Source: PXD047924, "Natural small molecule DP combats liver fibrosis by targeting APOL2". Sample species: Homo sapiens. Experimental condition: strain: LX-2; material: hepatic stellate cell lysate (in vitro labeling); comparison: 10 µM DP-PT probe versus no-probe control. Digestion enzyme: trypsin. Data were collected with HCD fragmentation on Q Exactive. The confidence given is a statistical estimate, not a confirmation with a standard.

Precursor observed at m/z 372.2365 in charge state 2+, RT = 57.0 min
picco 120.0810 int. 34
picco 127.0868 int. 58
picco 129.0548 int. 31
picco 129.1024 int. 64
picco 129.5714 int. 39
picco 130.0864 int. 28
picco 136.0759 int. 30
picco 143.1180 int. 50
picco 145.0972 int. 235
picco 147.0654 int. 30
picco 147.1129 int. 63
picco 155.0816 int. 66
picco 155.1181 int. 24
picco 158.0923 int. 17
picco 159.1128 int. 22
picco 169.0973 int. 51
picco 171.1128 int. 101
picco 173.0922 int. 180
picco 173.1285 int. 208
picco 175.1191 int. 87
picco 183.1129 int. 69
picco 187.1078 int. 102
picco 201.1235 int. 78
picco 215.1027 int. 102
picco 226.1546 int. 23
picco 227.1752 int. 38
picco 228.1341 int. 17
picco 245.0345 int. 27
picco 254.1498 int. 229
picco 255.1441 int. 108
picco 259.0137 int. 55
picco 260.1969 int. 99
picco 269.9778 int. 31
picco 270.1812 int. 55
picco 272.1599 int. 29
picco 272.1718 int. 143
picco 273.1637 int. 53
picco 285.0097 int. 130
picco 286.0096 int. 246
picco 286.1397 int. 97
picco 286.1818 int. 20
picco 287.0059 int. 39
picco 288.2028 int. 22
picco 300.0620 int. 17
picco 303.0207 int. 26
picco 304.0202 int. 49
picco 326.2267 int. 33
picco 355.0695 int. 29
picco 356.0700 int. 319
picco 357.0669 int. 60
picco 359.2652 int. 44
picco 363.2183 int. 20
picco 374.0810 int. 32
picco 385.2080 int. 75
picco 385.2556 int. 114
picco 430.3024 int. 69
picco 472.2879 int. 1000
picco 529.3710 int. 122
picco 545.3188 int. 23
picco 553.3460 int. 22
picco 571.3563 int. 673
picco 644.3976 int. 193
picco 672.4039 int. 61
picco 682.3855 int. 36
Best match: VDVAVLK, probability 0.90
Modifications: none
Molecular formula: C34H62N8O10
Share of listed intensity explained: 15%
Species: Homo sapiens
Measured neutral mass: 742.458 Da
Order taken from the database: none
Peaks accounted for: 147.1129 y1 +K | 260.1969 y2 +L | 359.2652 y3 +V | 430.3024 y4 +A | 529.3710 y5 +V | 644.3976 y6 +D | 215.1027 b2 +VD | 385.2080 b4 +VA | 129.1024 y1-H2O | 130.0864 y1-NH3 | 187.1078 a2